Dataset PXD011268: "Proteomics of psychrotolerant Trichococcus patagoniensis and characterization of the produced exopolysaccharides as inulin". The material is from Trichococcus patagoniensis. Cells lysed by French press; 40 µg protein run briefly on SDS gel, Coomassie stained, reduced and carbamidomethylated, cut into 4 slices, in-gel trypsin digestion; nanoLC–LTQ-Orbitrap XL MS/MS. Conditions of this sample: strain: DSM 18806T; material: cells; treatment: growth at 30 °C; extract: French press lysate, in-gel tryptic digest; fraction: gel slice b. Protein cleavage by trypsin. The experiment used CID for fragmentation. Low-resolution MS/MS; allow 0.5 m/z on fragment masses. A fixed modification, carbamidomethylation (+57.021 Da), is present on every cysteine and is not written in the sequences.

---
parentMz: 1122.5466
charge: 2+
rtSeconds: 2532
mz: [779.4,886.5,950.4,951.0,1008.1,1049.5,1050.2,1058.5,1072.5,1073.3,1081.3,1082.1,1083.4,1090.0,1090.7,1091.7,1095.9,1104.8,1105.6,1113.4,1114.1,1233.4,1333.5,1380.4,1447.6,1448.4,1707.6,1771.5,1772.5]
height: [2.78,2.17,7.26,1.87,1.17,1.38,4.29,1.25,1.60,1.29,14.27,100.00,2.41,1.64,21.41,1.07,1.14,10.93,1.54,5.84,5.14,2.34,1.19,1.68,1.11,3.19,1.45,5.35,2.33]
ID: QTDKPFM[Oxidation]M[Oxidation]PIEDVFSITGR (0.90)
Formula: C98H154N24O32S2 | Monoisotopic mass: 2243.0602 Da | Precursor mass error: +8.2 ppm | Matched intensity: 15% | Bonds covered: 4 of 18 | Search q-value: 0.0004 | Source protein: Elongation factor Tu (tuf, A0A2T5IP87) | Location: 206-224
Fragment annotation: 779.4 y7 | 1233.4 y11 | 1771.5 y15 | 886.5 y15(2+) | 950.4 y16(2+) +K | 1448.4 b12-NH3 | 1113.4 prec-H2O(2+) | 1772.5 y15 13C